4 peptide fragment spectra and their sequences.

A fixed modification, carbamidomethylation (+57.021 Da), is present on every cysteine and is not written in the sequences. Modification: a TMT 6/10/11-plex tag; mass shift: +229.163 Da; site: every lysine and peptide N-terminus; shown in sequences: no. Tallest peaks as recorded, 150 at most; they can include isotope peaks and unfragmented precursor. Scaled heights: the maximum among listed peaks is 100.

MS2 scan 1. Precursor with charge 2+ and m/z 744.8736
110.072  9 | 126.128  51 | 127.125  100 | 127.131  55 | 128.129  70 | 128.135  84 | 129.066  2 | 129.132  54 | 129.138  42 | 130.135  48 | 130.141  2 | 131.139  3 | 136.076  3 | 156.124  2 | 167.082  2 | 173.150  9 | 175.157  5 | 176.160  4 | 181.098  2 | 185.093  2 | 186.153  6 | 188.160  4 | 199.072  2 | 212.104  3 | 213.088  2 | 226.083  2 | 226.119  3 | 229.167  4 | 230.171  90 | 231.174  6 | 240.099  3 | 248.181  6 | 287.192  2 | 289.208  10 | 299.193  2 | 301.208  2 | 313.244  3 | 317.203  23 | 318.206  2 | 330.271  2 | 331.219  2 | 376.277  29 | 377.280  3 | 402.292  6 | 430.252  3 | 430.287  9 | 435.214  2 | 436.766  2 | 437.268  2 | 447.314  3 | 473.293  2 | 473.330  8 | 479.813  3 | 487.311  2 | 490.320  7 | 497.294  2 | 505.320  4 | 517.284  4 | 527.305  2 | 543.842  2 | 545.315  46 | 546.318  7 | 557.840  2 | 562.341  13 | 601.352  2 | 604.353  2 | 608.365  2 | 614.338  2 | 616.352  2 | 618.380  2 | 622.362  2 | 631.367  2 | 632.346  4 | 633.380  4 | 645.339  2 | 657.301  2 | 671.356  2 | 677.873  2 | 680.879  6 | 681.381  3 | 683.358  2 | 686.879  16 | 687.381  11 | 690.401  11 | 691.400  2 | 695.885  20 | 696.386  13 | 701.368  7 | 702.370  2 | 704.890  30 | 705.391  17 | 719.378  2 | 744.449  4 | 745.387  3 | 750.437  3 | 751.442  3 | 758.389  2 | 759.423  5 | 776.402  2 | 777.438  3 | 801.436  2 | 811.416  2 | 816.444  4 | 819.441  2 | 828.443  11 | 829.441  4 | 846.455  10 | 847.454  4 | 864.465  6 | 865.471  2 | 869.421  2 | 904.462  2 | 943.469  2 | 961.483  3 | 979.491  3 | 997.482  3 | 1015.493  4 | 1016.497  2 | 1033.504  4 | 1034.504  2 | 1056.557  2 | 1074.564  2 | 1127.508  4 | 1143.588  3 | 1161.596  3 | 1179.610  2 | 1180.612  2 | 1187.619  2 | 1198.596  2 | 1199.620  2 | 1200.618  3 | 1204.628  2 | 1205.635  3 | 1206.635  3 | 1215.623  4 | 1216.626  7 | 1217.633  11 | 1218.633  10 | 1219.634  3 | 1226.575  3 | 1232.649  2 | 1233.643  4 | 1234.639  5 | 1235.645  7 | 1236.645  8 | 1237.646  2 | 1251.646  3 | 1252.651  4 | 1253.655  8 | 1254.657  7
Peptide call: SLDSS[+79.9663]GAGEK
Chance of being right: 0.95
Could also be: n/a
Protein match: Bcl-2-like protein 13 (Bcl2l13, P59017) | Organism: Mus musculus | Measured neutral mass: 1487.733 Da
Peak assignments: y1 +K = 376.277, y2 +E = 505.320, y3 +G = 562.341, y4 +A = 633.380, y5 +G = 690.401, b1 +S = 317.203, b2 +L = 430.287, b3 +D = 545.315, b4 +S = 632.346, y2-H2O = 487.311, y4-NH3 = 616.352, y6-H3PO4 = 759.423, y7-H3PO4 = 846.455, y8-H3PO4 = 961.483, y9-H3PO4 = 1074.564, b3-H2O = 527.305, b4-H2O = 614.338, b5-H3PO4 = 701.368, b6-H3PO4 = 758.389, b9-H3PO4 = 1015.493, a1 = 289.208, a2 = 402.292, a4 = 604.353, precursor-H3PO4^2 = 695.885, whole tag = 230.171, tag reporter = 126.128, tag reporter = 127.125, tag reporter = 127.131, tag reporter = 128.129, tag reporter = 128.135, tag reporter = 129.132, tag reporter = 129.138, tag reporter = 130.135, tag reporter = 130.141, tag reporter = 131.139, whole tag 13C = 231.174, b1 13C = 318.206, y1 13C = 377.280, b3 13C = 546.318, y5 13C = 691.400, precursor-H3PO4^2 13C = 696.386, b5-H3PO4 13C = 702.370, y7-H3PO4 13C = 847.454, b9-H3PO4 13C = 1016.497

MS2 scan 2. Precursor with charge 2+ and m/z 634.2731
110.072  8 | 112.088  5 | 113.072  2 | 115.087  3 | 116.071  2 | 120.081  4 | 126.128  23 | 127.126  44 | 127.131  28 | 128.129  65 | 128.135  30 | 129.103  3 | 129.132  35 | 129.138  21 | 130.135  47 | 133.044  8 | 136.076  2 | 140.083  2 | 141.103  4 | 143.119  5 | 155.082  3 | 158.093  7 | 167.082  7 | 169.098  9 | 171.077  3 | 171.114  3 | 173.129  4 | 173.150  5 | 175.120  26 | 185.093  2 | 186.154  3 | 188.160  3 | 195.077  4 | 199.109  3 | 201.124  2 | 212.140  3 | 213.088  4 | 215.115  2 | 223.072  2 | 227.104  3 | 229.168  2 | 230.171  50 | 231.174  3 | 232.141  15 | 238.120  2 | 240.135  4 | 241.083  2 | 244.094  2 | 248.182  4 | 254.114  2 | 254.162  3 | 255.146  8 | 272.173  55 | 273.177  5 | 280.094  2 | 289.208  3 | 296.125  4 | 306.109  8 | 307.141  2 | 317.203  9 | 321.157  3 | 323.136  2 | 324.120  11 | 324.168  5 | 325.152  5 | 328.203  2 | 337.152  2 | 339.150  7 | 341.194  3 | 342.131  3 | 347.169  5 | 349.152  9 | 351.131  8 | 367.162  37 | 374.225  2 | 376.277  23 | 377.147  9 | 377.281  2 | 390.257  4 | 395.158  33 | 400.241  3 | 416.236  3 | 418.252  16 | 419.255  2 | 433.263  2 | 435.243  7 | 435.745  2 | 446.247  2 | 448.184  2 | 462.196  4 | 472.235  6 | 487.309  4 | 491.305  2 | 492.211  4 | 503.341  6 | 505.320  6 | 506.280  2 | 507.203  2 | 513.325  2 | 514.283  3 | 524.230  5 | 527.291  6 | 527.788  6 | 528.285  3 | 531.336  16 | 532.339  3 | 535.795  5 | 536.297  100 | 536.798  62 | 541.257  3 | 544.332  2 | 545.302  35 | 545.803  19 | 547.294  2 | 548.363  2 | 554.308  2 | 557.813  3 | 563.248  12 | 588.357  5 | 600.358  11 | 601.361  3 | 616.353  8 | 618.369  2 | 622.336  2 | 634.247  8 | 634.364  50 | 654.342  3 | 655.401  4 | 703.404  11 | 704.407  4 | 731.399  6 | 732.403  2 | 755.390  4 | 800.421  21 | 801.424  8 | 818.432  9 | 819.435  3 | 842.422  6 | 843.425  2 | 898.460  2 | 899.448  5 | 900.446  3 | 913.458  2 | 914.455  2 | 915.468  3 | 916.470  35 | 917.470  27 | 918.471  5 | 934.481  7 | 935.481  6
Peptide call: STLS[+79.9663]MS[+79.9663]PR
Chance of being right: 0.99
Could also be: n/a
Protein match: Protein phosphatase 1 regulatory subunit 1A (Ppp1r1a, Q9ERT9) | Organism: Mus musculus | Measured neutral mass: 1266.532 Da
Peak assignments: y1 +R = 175.120, y2 +P = 272.173, b1 +S = 317.203, b2 +T = 418.252, b3 +L = 531.336, y1-NH3 = 158.093, y2-H2O = 254.162, y2-NH3 = 255.146, y3-H3PO4 = 341.194, y4-H3PO4 = 472.235, b2-H2O = 400.241, b3-H2O = 513.325, b4-H3PO4 = 600.358, b5-H3PO4 = 731.399, a1 = 289.208, a2 = 390.257, a3 = 503.341, immonium R-NH3 = 112.088, whole tag = 230.171, tag reporter = 126.128, tag reporter = 127.126, tag reporter = 127.131, tag reporter = 128.129, tag reporter = 128.135, tag reporter = 129.132, tag reporter = 129.138, tag reporter = 130.135, whole tag 13C = 231.174, y2 13C = 273.177, b2 13C = 419.255, b3 13C = 532.339, b4-H3PO4 13C = 601.361, b5-H3PO4 13C = 732.403

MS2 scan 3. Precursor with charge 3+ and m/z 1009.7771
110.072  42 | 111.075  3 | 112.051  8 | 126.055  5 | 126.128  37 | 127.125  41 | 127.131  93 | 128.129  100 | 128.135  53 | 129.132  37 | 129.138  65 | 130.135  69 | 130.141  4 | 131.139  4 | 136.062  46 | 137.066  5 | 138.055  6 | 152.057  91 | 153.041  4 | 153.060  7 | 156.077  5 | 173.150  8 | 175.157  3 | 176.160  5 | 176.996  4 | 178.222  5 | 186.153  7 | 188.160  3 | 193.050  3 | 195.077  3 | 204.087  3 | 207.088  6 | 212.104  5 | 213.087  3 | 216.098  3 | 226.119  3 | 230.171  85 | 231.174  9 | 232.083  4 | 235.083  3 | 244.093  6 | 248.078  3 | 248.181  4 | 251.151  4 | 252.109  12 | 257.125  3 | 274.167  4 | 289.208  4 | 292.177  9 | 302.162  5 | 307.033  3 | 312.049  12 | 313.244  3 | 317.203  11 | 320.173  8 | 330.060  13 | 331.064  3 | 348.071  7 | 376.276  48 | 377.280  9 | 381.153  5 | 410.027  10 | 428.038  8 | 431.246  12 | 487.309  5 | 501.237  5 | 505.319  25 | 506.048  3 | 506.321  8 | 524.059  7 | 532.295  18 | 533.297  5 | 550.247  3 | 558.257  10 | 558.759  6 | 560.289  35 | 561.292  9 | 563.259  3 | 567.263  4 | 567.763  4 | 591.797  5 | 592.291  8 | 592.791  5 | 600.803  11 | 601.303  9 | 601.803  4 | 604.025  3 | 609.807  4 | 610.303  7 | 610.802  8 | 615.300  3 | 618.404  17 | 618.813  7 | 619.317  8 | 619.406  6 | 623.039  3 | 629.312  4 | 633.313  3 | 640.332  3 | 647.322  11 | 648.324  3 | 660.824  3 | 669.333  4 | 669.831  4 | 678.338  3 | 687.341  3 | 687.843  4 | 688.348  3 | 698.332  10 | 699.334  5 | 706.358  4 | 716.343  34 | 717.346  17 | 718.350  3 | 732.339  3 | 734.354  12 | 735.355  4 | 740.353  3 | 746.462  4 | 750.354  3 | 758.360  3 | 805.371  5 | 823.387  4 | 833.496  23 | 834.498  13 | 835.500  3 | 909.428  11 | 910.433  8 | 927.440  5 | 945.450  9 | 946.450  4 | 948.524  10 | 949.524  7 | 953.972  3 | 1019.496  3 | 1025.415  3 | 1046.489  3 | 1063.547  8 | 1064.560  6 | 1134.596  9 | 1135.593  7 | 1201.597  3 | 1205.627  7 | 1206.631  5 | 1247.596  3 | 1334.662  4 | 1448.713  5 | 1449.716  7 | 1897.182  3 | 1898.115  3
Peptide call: SNESS[+79.9663]PNHS[+79.9663]LHNEAADDSQLEK
Chance of being right: 0.98
Could also be: n/a
Measured neutral mass: 3026.309 Da
Peak assignments: y1 +K = 376.276, y2 +E = 505.319, y3 +L = 618.404, y4 +Q = 746.462, y5 +S = 833.496, y6 +D = 948.524, y7 +D = 1063.547, y8 +A = 1134.596, y9 +A = 1205.627, y10 +E = 1334.662, y11 +N = 1448.713, b1 +S = 317.203, b2 +N = 431.246, b3 +E = 560.289, b4 +S = 647.322, b7 +S[+79.9663]PN = 1025.415, y2-H2O = 487.309, b4-H2O = 629.312, b5-H3PO4 = 716.343, b7-H3PO4 = 927.440, a1 = 289.208, internal-HNE = 381.153, immonium H = 110.072, whole tag = 230.171, tag reporter = 126.128, tag reporter = 127.125, tag reporter = 127.131, tag reporter = 128.129, tag reporter = 128.135, tag reporter = 129.132, tag reporter = 129.138, tag reporter = 130.135, tag reporter = 130.141, tag reporter = 131.139, immonium H 13C = 111.075, whole tag 13C = 231.174, y1 13C = 377.280, y2 13C = 506.321, b3 13C = 561.292, y3 13C = 619.406, b4 13C = 648.324, b5-H3PO4 13C = 717.346, b5-H3PO4 13C2 = 718.350, y5 13C = 834.498, y5 13C2 = 835.500, y6 13C = 949.524, y7 13C = 1064.560, y8 13C = 1135.593, y9 13C = 1206.631, y11 13C = 1449.716

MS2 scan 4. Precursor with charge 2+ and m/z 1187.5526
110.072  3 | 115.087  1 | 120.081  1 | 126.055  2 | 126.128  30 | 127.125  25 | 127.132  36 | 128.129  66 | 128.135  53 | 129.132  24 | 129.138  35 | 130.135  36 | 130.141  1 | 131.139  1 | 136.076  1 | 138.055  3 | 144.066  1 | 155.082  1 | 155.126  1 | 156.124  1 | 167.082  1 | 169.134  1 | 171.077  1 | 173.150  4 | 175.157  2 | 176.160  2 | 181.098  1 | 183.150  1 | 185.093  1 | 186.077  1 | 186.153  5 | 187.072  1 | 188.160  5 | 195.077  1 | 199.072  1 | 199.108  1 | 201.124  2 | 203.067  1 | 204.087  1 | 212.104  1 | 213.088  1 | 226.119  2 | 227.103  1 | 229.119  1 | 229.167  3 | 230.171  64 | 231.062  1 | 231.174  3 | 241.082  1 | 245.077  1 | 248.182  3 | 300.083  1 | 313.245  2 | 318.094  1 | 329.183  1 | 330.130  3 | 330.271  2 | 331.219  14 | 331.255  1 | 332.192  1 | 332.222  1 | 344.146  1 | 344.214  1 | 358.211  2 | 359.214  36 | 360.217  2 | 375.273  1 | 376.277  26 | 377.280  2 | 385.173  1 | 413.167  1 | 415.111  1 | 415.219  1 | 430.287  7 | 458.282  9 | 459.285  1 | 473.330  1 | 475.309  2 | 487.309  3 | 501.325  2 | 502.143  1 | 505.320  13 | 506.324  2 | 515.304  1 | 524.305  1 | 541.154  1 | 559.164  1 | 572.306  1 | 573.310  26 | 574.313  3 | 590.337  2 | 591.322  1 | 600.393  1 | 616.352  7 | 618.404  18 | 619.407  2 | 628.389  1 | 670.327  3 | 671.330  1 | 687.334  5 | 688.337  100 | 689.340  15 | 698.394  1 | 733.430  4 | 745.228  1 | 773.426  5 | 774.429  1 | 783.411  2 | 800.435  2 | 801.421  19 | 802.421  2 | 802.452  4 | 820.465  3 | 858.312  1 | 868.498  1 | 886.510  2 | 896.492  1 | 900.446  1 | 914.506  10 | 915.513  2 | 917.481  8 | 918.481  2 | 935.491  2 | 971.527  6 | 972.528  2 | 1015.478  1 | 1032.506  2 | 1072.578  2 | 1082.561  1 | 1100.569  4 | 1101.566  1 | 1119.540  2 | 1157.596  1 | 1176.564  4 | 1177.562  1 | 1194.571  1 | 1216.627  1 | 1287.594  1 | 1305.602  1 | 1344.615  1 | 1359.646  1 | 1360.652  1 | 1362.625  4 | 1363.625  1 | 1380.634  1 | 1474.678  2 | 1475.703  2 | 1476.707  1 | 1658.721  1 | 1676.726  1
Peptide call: EVDDILGEGSDDS[+79.9663]DIEK
Chance of being right: 0.95
Could also be: n/a
Protein match: RNA polymerase II subunit A C-terminal domain phosphatase (Ctdp1, Q7TSG2) | Organism: Mus musculus | Measured neutral mass: 2373.091 Da
Peak assignments: y1 +K = 376.277, y2 +E = 505.320, y3 +I = 618.404, y4 +D = 733.430, b1 +E = 359.214, b2 +V = 458.282, b3 +D = 573.310, b4 +D = 688.337, b5 +I = 801.421, b6 +L = 914.506, b7 +G = 971.527, b8 +E = 1100.569, b9 +G = 1157.596, b11 +SD = 1359.646, b12 +D = 1474.678, y2-H2O = 487.309, y3-H2O = 600.393, y5-H3PO4 = 802.452, y6-H3PO4 = 917.481, y7-H3PO4 = 1032.506, y8-H3PO4 = 1119.540, y9-H3PO4 = 1176.564, y10-H3PO4 = 1305.602, y11-H3PO4 = 1362.625, y12-H3PO4 = 1475.703, b4-H2O = 670.327, b5-H2O = 783.411, b6-H2O = 896.492, b8-H2O = 1082.561, b14-H3PO4 = 1658.721, a1 = 331.219, a2 = 430.287, a5 = 773.426, a6 = 886.510, a8 = 1072.578, internal-GE = 187.072, internal-DI-CO = 201.124, internal-SD = 203.067, internal-DI = 229.119, internal-DD = 231.062, internal-SDD-H2O = 300.083, internal-SDD = 318.094, internal-VDD = 330.130, internal-DDI = 344.146, whole tag = 230.171, tag reporter = 126.128, tag reporter = 127.125, tag reporter = 127.132, tag reporter = 128.129, tag reporter = 128.135, tag reporter = 129.132, tag reporter = 129.138, tag reporter = 130.135, tag reporter = 130.141, tag reporter = 131.139, whole tag 13C = 231.174, a1 13C = 332.222, b1 13C = 360.217, y1 13C = 377.280, b2 13C = 459.285, y2 13C = 506.324, b3 13C = 574.313, y3 13C = 619.407, b4-H2O 13C = 671.330, b4 13C = 689.340, a5 13C = 774.429, b5 13C = 802.421, b6 13C = 915.513, y6-H3PO4 13C = 918.481, b7 13C = 972.528, b8 13C = 1101.566, y9-H3PO4 13C = 1177.562, b11 13C = 1360.652, y11-H3PO4 13C = 1363.625, y12-H3PO4 13C = 1476.707

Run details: The analysed material came from Mus musculus. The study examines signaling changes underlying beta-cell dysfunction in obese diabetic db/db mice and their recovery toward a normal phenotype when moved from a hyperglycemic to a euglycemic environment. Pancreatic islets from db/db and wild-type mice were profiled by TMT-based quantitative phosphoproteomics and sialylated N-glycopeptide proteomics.